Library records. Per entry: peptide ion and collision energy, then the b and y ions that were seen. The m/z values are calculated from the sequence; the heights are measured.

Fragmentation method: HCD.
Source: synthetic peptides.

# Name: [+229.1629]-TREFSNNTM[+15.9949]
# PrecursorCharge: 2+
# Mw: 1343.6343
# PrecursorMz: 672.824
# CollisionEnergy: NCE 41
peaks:
[166.053,54%] (y1)
[267.101,29%] (y2)
[331.218,12%] (b1)
[382.219,10%] (b4(2+))
[425.735,16%] (b5(2+))
[482.756,75%] (b6(2+))
[487.319,8%] (b2)
[539.778,100%] (b7(2+))
[590.301,24%] (b8(2+))
[616.362,9%] (b3)
[763.430,6%] (b4)
[850.462,12%] (b5)
[964.505,31%] (b6)
[1078.548,18%] (b7)

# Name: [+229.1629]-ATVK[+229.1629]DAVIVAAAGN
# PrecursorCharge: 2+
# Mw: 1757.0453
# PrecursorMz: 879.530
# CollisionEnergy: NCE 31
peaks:
[133.061,4%] (y1)
[190.082,7%] (y2)
[261.119,6%] (y3)
[301.207,3%] (b1)
[332.156,5%] (y4)
[402.255,2%] (b2)
[403.194,5%] (y5)
[501.323,2%] (b3)
[502.262,2%] (y6)
[572.361,58%] (b7(2+))
[628.903,90%] (b8(2+))
[678.437,91%] (b9(2+))
[713.955,100%] (b10(2+))
[749.474,73%] (b11(2+))
[784.992,27%] (b12(2+))
[813.503,12%] (b13(2+))
[973.608,2%] (b5)
[1044.645,1%] (b6)
[1143.714,3%] (b7)
[1256.798,2%] (b8)
[1355.866,1%] (b9)

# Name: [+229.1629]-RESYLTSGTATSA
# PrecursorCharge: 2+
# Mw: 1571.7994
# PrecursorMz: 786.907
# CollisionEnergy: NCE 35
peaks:
[177.087,34%] (y2)
[278.135,11%] (y3)
[349.172,1%] (y4)
[386.271,6%] (b1)
[490.274,12%] (b6(2+))
[515.314,5%] (b2)
[533.790,17%] (b7(2+))
[562.301,41%] (b8(2+))
[602.346,3%] (b3)
[612.825,100%] (b9(2+))
[648.343,68%] (b10(2+))
[698.867,35%] (b11(2+))
[742.383,9%] (b12(2+))
[765.409,12%] (b4)
[878.493,11%] (b5)
[979.541,7%] (b6)
[1066.573,5%] (b7)
[1123.594,10%] (b8)
[1224.642,10%] (b9)
[1295.679,9%] (b10)
[1396.727,3%] (b11)

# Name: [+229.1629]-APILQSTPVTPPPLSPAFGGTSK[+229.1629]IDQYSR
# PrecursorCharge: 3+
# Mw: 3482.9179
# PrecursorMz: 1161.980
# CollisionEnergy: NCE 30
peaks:
[175.119,2%] (y1)
[301.207,11%] (b1)
[511.344,6%] (b3)
[553.273,15%] (y4)
[624.428,10%] (b4)
[668.300,1%] (y5)
[692.375,2%] (y10(2+))
[720.886,2%] (y11(2+))
[752.487,12%] (b5)
[794.420,3%] (y12(2+))
[839.519,8%] (b6)
[878.465,13%] (y14(2+))
[921.981,7%] (y15(2+))
[940.567,32%] (b7)
[1027.049,8%] (y17(2+))
[1075.576,18%] (y18(2+))
[1124.102,100%] (y19(2+))
[1136.688,11%] (b9)
[1174.626,14%] (y20(2+))
[1237.735,45%] (b10)
[1272.687,23%] (y22(2+))
[1323.210,4%] (y23(2+))
[1366.726,6%] (y24(2+))
[1430.756,3%] (y25(2+))
[1440.764,4%] (y11)
[1466.333,6%] (b25(2+))
[1487.298,2%] (y26(2+))
[1592.366,5%] (y28(2+))
[1755.923,8%] (y14)
[1842.955,2%] (y15)

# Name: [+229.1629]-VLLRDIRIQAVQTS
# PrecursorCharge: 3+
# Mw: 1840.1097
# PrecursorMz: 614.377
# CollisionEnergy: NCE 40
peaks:
[106.050,64%] (y1)
[207.098,54%] (y2)
[329.239,44%] (b1)
[335.156,5%] (y3)
[356.258,23%] (b4(2+))
[413.771,100%] (b5(2+))
[442.323,41%] (b2)
[470.313,69%] (b6(2+))
[548.364,18%] (b7(2+))
[555.407,21%] (b3)
[604.906,41%] (b8(2+))
[668.935,33%] (b9(2+))
[700.404,5%] (y12(2+))
[704.453,67%] (b10(2+))
[753.988,44%] (b11(2+))
[818.017,21%] (b12(2+))
[826.535,26%] (b5)
[1015.589,18%] (y9)
[1130.616,5%] (y10)

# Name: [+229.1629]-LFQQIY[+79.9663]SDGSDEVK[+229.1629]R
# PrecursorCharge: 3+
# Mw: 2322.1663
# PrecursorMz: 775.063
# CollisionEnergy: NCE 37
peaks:
[175.119,22%] (y1)
[266.692,3%] (y2(2+))
[316.226,10%] (y3(2+))
[343.254,32%] (b1)
[380.748,41%] (y4(2+))
[438.261,4%] (y5(2+))
[481.777,4%] (y6(2+))
[490.323,20%] (b2)
[510.288,100%] (y7(2+))
[532.377,2%] (y2)
[567.801,4%] (y8(2+))
[611.317,4%] (y9(2+))
[618.381,19%] (b3)
[631.445,2%] (y3)
[732.832,4%] (y10(2+))
[746.440,25%] (b4)
[760.488,5%] (y4)
[789.374,5%] (y11(2+))
[859.524,12%] (b5)
[875.515,2%] (y5)
[990.967,5%] (y14(2+))
[1019.568,7%] (y7)
[1075.035,7%] (b14(2+))
[1102.554,3%] (b6)
[1134.595,1%] (y8)
[1189.586,1%] (b7)
[1221.627,4%] (y9)
[1304.613,9%] (b8)
[1464.657,1%] (y10)
[1563.693,2%] (b11)
[1577.741,1%] (y11)

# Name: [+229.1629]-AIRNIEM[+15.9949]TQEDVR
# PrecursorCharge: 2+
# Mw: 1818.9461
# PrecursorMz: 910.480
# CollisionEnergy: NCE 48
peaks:
[175.119,49%] (y1)
[274.187,100%] (y2)
[301.207,30%] (b1)
[389.214,4%] (y3)
[414.291,13%] (b2)
[463.785,4%] (b6(2+))
[570.393,7%] (b3)
[646.315,9%] (y5)
[684.435,4%] (b4)
[747.363,3%] (y6)
[797.519,1%] (b5)
[926.562,3%] (b6)

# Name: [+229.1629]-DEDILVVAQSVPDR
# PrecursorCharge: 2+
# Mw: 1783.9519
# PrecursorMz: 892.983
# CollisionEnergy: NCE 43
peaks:
[175.119,71%] (y1)
[290.146,2%] (y2)
[345.197,31%] (b1)
[387.199,29%] (y3)
[474.240,13%] (b2)
[486.267,7%] (y4)
[573.299,5%] (y5)
[589.267,100%] (b3)
[701.358,5%] (y6)
[702.351,38%] (b4)
[772.395,6%] (y7)
[815.435,44%] (b5)
[871.463,5%] (y8)
[914.503,23%] (b6)
[970.532,4%] (y9)
[1013.572,6%] (b7)
[1083.616,4%] (y10)
[1084.609,4%] (b8)
[1196.700,7%] (y11)
[1311.727,2%] (y12)
[1440.769,2%] (y13)

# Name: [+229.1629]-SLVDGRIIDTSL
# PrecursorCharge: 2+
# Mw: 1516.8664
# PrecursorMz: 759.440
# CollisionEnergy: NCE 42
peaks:
[132.102,7%] (y1)
[219.134,21%] (y2)
[317.202,57%] (b1)
[320.182,3%] (y3)
[429.256,57%] (b6(2+))
[430.286,51%] (b2)
[485.798,7%] (b7(2+))
[529.355,53%] (b3)
[542.340,9%] (b8(2+))
[599.853,67%] (b9(2+))
[644.382,100%] (b4)
[650.377,5%] (b10(2+))
[693.893,7%] (b11(2+))
[701.403,15%] (b5)
[874.499,64%] (y8)
[989.526,6%] (y9)
[1088.595,8%] (y10)
[1201.679,6%] (y11)

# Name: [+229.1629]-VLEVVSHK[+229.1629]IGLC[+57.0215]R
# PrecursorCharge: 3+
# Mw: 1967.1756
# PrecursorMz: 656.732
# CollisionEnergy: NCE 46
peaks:
[175.119,96%] (y1)
[329.239,67%] (b1)
[335.150,5%] (y2)
[442.323,39%] (b2)
[488.302,5%] (y6(2+))
[505.255,24%] (y4)
[556.832,8%] (y7(2+))
[571.365,100%] (b3)
[600.348,8%] (y8(2+))
[618.339,26%] (y5)
[649.882,7%] (y9(2+))
[670.434,64%] (b4)
[675.929,5%] (b8(2+))
[699.416,8%] (y10(2+))
[763.937,5%] (y11(2+))
[769.502,24%] (b5)
[820.479,16%] (y12(2+))
[856.534,30%] (b6)
[975.597,17%] (y6)
[1112.656,9%] (y7)
[1199.688,17%] (y8)
[1298.756,10%] (y9)
[1526.867,6%] (y11)

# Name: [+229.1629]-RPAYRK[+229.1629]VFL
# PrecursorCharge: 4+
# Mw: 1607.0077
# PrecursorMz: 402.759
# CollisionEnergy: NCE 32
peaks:
[132.102,34%] (y1)
[193.639,100%] (b1(2+))
[277.684,7%] (b3(2+))
[279.170,34%] (y2)
[291.847,15%] (b5(3+))
[359.216,24%] (b4(2+))
[378.239,2%] (y3)
[386.271,10%] (b1)
[408.255,27%] (y8(3+))
[410.933,7%] (b6(3+))
[437.266,7%] (b5(2+))
[443.956,7%] (b7(3+))
[492.978,7%] (b8(3+))
[527.834,29%] (y6(2+))
[563.353,24%] (y7(2+))
[611.879,73%] (y8(2+))
[717.424,5%] (b4)